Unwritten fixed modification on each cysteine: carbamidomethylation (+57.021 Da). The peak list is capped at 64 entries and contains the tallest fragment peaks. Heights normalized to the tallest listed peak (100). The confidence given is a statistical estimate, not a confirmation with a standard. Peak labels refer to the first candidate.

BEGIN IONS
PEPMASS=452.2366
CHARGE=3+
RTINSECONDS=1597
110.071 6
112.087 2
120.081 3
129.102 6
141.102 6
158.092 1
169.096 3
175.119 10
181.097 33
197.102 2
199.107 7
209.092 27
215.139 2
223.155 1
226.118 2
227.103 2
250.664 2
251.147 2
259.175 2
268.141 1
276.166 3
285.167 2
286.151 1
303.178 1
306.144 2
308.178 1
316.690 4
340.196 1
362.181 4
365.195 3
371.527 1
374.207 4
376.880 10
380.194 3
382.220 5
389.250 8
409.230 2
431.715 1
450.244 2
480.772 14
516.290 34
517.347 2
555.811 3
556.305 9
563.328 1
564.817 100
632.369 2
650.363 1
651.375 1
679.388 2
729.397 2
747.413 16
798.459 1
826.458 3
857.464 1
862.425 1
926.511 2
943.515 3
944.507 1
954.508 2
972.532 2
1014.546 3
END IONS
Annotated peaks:
747.413  y6
175.119  y1
389.250  y3
110.071  immonium H
362.181  b3-H2O
374.207  y6 2+
316.690  y5 2+
380.194  b3
276.166  y2
365.195  y6-H2O 2+
215.139  a2
250.664  y4-NH3 2+
112.087  immonium R-NH3
517.347  y4
632.369  y5
259.175  y4 2+
729.397  y6-H2O
862.425  y7
431.715  y7 2+
158.092  y1-NH3
371.527  y9 3+
308.178  y5-NH3 2+
Likeliest peptide: ELHLDN[Deamidated]N[Deamidated]KLTR
ID confidence: almost certain
Mass error: -0.6 ppm
Matched intensity: 21%
Bonds covered: 9 of 10
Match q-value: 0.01
From protein: Decorin (DCN, P07585)
Location: 273-283
Order not shown by the fragments: E1-L2

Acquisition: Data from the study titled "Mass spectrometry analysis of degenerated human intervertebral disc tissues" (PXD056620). The sample comes from Homo sapiens. Sample conditions: material: intervertebral disc; clinical group: degenerative disc disease. Protein digestion was performed with trypsin. For these measurements the instrument was Q Exactive HF and fragmentation was done by HCD.